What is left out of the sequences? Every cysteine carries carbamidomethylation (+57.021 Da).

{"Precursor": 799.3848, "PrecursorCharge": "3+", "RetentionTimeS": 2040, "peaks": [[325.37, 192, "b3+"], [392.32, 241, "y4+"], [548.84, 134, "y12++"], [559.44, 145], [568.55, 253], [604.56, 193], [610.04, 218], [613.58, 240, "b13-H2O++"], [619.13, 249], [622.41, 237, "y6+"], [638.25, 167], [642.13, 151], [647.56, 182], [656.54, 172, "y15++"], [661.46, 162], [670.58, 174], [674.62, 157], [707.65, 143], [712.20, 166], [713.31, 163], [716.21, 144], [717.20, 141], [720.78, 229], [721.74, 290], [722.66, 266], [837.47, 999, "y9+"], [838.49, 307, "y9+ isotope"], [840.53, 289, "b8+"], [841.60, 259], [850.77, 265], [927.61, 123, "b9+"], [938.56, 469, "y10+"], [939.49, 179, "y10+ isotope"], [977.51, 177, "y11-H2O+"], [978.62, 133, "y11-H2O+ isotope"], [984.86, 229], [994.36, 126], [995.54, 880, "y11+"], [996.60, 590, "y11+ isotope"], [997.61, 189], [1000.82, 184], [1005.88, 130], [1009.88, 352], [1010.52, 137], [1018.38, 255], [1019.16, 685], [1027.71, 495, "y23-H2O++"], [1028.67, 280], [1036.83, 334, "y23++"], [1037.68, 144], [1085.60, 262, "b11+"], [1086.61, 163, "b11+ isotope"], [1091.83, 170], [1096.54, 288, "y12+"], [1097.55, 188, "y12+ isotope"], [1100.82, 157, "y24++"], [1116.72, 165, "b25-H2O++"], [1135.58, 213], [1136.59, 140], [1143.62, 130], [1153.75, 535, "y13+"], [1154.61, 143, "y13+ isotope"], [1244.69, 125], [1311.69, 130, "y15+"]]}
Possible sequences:
#1 PVKPTSTESGTGTGTGTGTGTESGTK (very strong, 99%)
Elemental formula: C96H162N28O43 | Error: -1.0 ppm | Intensity explained: 52% | Cleavages seen: 12 of 25 | Organism: Bdellovibrio bacteriovorus | Measured neutral mass: 2395.133 Da | Order taken from the database: P1-V2, P4-E8, G10-T11, G12-T13, G18-G20, T21-E22, S23-K26

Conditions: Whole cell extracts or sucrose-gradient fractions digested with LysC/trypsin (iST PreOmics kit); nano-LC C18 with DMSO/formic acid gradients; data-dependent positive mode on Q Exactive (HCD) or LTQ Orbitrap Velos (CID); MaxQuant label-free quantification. The protease here was trypsin. Fragmentation mode: CID. Fragments were measured at unit resolution, so match them within 0.5 m/z.